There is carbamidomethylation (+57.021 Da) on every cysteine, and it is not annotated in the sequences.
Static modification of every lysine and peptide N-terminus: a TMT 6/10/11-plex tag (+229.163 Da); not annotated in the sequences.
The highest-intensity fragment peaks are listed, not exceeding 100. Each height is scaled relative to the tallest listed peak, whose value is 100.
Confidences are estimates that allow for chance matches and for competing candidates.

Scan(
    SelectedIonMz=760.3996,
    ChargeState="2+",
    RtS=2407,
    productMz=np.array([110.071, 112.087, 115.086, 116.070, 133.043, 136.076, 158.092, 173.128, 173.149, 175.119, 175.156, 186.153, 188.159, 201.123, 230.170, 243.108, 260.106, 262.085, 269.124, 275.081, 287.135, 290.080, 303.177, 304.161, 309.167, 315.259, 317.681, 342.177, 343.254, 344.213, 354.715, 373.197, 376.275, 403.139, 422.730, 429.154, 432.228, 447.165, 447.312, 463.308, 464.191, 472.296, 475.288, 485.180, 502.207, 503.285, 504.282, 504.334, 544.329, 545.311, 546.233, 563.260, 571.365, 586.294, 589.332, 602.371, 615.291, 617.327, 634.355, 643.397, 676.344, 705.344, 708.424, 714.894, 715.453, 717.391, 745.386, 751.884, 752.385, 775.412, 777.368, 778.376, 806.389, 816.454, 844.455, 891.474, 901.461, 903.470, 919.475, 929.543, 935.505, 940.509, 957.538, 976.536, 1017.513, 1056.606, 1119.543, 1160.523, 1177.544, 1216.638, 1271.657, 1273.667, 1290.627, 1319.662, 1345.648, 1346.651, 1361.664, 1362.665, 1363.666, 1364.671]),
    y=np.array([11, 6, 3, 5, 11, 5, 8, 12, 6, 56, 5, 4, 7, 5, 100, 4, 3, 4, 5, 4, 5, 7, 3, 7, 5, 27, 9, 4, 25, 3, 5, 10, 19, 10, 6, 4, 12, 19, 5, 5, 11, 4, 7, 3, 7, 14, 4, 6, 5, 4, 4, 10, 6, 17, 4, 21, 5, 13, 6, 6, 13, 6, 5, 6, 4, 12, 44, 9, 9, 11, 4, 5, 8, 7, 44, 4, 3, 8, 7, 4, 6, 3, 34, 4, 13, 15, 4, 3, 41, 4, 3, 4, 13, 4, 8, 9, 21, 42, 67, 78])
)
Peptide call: ICNQVLVCER - high, 99%
Mods: only the fixed ones
Calculated mass: 1518.7850 Da
Precursor mass error: -0.2 ppm
Bond coverage: 9 of 9
Neutral mass: 1518.785 Da
Ion assignments:
175.119 → y1
304.161 → y2
464.191 → y3
563.260 → y4
676.344 → y5
775.412 → y6
903.470 → y7
1017.513 → y8
1177.544 → y9
343.254 → b1
503.285 → b2
617.327 → b3
745.386 → b4
844.455 → b5
957.538 → b6
1056.606 → b7
1216.638 → b8
158.092 → y1-NH3
287.135 → y2-NH3
447.165 → y3-NH3
546.233 → y4-NH3
1160.523 → y9-NH3
940.509 → b6-NH3
315.259 → a1
475.288 → a2
589.332 → a3
717.391 → a4
816.454 → a5
929.543 → a6
751.884 → precursor-NH3 2+
342.177 → int(NQV)
403.139 → int(CNQ)
502.207 → int(CNQV)
112.087 → imm. R-NH3
133.043 → imm. C(cam)
230.170 → cleaved tag
752.385 → precursor-NH3 2+ M+1

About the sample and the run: Sample organism: Mus musculus. Sample details: strain: C57BL/6N; sex: male and female mixed in TMT set. The protein sample was treated with trypsin for digestion. Run on Orbitrap Exploris 240, fragmented with HCD.